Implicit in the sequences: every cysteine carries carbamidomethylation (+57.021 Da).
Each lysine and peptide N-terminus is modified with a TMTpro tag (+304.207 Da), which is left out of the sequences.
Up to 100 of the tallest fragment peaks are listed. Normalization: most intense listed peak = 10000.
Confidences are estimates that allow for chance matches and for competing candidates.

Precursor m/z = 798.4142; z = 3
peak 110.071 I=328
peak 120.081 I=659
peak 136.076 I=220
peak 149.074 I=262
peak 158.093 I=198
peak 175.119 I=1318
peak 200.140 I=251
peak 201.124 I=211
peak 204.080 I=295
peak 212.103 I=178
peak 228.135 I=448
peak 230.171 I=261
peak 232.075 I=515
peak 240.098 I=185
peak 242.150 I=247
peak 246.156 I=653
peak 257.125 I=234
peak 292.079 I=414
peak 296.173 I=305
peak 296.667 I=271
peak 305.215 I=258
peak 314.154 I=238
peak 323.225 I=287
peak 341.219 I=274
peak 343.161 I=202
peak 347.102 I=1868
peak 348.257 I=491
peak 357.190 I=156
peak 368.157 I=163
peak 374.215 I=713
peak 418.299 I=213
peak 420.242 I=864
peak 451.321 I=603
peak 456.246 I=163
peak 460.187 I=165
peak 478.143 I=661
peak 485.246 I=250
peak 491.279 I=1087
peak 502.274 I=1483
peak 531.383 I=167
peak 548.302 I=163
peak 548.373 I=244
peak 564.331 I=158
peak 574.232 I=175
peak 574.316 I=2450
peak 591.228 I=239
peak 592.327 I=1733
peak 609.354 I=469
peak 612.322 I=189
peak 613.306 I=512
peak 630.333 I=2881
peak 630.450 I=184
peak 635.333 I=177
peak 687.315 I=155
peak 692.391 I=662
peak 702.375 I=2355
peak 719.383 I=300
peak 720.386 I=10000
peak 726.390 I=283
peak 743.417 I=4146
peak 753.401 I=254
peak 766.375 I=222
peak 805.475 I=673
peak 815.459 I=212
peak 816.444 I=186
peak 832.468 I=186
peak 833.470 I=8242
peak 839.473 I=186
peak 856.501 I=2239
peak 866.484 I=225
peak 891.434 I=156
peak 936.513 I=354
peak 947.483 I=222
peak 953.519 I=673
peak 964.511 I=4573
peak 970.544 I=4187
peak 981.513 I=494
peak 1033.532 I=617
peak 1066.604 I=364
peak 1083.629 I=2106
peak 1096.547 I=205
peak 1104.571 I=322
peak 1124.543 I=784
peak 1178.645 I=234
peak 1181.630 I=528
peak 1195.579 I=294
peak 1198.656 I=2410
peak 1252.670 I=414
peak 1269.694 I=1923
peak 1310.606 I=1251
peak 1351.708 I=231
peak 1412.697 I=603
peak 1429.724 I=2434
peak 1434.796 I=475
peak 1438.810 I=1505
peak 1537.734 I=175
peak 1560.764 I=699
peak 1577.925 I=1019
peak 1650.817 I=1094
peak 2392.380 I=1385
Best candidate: DATQLMCADLNLLQQQAR
Assignment confidence: 99%
Runners-up: n/a
Elemental formula: C93[13C]7H170N28[15N]2O33S2 | Precursor error: +1.8 ppm | Share of listed intensity explained: 84% | Bonds covered: 17 of 17 | Source protein: Ectopic P-granules 5 autophagy tethering factor (Epg5, A0A0G2JZ84) | Protein positions: 1528-1545 | Protein's organism: Rattus norvegicus | Stretches of unproven order: none
Assignments:
- y1-17, 158.09
- y1, 175.12
- int LN-28, 200.14
- int CA-28, 204.08
- int LN, 228.14
- int CA, 232.08
- int QL, 242.15
- y2, 246.16
- int QQ, 257.13
- int MC, 292.08
- cleaved tag, 305.22
- int LNL, 341.22
- int DLN, 343.16
- int CAD, 347.10
- y3-17, 357.19
- y3, 374.22
- b1, 420.24
- int DLNL, 456.25
- int CADL, 460.19
- int MCAD, 478.14
- y4-17, 485.25
- b2, 491.28
- y4, 502.27
- a3, 564.33
- b3-18, 574.32
- b3, 592.33
- y5-17, 613.31
- y5, 630.33
- a4, 692.39
- b4-18, 702.38
- b4, 720.39
- y6-17, 726.39
- y6, 743.42
- a5, 805.48
- b5-18, 815.46
- b5-17, 816.44
- b5, 833.47
- y7-17, 839.47
- y7, 856.50
- a6, 936.51
- b6-17, 947.48
- y8-17, 953.52
- b6, 964.51
- y8, 970.54
- y9-17, 1066.60
- y9, 1083.63
- a7, 1096.55
- b7, 1124.54
- y10-17, 1181.63
- b8, 1195.58
- y10, 1198.66
- y11-17, 1252.67
- y11, 1269.69
- b9, 1310.61
- y12-17, 1412.70
- y12, 1429.72
- b11, 1537.73
- y13, 1560.76
- b12, 1650.82

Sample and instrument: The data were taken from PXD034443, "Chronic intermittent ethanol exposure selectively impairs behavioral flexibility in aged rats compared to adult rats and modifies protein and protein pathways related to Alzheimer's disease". Taxonomy: Rattus norvegicus. Sample conditions: material: hippocampus; time: young adult (8 weeks old at start); tmt mix: ethanol gavage and water gavage rats; fraction: 3. Proteins were cut into peptides with trypsin. Which instrument? Q Exactive HF.